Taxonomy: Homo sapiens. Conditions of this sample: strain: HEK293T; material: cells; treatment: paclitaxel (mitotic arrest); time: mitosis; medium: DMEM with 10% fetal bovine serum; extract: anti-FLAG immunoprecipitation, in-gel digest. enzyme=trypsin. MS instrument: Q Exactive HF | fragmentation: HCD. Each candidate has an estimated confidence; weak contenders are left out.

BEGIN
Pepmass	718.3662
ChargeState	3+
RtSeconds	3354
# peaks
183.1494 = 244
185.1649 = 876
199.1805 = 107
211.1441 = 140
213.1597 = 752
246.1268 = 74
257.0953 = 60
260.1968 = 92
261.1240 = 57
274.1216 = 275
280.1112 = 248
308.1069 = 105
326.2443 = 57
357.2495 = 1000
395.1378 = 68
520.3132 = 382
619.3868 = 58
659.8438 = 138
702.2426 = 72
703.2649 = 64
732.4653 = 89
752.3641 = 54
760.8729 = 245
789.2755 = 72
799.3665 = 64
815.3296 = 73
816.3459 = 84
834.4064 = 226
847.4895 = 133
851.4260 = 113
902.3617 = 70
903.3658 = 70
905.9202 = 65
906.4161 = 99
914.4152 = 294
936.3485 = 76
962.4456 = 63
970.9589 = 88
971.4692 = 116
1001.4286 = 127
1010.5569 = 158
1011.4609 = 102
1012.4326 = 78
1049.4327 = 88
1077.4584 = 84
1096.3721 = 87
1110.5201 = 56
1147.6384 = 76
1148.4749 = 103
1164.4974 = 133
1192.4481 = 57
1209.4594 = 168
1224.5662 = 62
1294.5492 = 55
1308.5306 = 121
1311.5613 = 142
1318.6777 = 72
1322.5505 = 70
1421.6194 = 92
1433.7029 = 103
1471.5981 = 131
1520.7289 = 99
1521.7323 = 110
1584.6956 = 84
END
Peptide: VLLC[Carbamidomethyl]FSN[Deamidated]GNHYDIVYPIK - 0.99
Modifications: carbamidomethylation on C4 and deamidation on N7 | Monoisotopic mass: 2152.0663 Da | Precursor mass error: +4.9 ppm | Intensity explained: 69% | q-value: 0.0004 | From protein: OTU domain-containing protein 4 (OTUD4, Q01804) | Organism: Homo sapiens | Residues the ladder does not order: V1-L2, G8-H10, I17-K18
Fragment ions:
| m/z | ion |
|---|---|
| 183.1494 | int PI-CO |
| 185.1649 | a2 |
| 211.1441 | int PI |
| 213.1597 | b2 |
| 246.1268 | int LC[Carbamidomethyl]-CO |
| 260.1968 | y2 |
| 261.1240 | int YP |
| 274.1216 | int LC[Carbamidomethyl] |
| 280.1112 | int C[Carbamidomethyl]F-CO |
| 308.1069 | int C[Carbamidomethyl]F |
| 326.2443 | b3 |
| 357.2495 | y3 |
| 395.1378 | int C[Carbamidomethyl]FS |
| 520.3132 | y4 |
| 619.3868 | y5 |
| 659.8438 | y11++ |
| 732.4653 | y6 |
| 752.3641 | y13-NH3++ |
| 760.8729 | y13++ |
| 834.4064 | y14++ |
| 847.4895 | y7 |
| 914.4152 | y15++ |
| 962.4456 | y16-NH3++ |
| 970.9589 | y16++ |
| 971.4692 | y16++ 13C |
| 1010.5569 | y8 |
| 1318.6777 | y11 |
| 1421.6194 | b12 |
| 1433.7029 | y12 |
| 1520.7289 | y13 |
| 1521.7323 | y13 13C |